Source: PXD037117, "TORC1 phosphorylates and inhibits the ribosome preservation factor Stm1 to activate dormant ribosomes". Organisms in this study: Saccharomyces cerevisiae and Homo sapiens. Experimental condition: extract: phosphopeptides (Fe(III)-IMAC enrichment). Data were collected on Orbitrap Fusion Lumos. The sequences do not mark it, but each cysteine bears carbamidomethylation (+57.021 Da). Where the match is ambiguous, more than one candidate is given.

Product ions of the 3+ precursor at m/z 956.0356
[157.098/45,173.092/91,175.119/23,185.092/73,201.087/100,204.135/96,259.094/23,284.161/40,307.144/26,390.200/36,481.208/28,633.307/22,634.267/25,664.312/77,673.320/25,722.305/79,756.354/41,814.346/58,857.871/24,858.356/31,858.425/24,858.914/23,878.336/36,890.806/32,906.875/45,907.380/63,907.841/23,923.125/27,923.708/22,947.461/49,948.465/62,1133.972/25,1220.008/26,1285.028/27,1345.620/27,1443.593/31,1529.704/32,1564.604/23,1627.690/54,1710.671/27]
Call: not identified
Observed mass: 2865.085 Da